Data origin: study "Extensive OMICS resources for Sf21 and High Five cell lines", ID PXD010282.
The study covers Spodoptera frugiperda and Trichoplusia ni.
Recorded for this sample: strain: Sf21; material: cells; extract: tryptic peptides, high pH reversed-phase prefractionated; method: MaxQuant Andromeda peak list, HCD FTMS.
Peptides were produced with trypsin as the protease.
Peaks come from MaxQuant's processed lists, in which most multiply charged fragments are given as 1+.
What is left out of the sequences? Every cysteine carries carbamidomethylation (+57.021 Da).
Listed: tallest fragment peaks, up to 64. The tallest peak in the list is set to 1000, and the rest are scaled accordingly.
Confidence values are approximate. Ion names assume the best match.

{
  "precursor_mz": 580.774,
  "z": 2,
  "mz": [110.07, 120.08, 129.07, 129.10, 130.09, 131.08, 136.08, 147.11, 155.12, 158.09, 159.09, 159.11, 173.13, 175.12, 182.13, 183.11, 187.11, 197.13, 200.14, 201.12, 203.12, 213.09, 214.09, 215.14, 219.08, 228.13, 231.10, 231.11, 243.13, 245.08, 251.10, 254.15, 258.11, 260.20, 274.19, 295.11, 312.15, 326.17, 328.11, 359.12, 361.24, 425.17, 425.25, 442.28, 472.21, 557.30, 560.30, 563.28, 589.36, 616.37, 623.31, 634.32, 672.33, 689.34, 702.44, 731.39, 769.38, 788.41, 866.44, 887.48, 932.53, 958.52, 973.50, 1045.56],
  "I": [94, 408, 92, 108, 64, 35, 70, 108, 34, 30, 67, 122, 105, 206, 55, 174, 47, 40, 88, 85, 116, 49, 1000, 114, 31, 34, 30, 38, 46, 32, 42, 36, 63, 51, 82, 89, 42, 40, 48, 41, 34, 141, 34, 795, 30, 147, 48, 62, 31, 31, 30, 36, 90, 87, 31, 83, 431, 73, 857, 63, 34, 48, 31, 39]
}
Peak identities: 120.08 F immonium | 158.09 y1-NH3 | 175.12 y1 | 213.09 int PD | 231.11 b2-CH4SO | 295.11 b2 | 326.17 int DPL | 328.11 int PDD | 425.17 int PPDD | 425.25 y4-NH3 | 442.28 y4 | 557.30 y5 | 672.33 y6 | 769.38 y7 | 866.44 y8
Putative peptide: FM[Oxidation]PPDDPLGR - 99%
PTMs: oxidation on M2
Calculated monoisotopic mass: 1159.5332 Da
Share of listed intensity explained: 46%
Cleavages seen: 6 of 9
Measured neutral mass: 1159.533 Da
Order not fixed by the main ion series: F1-M2, P7-G9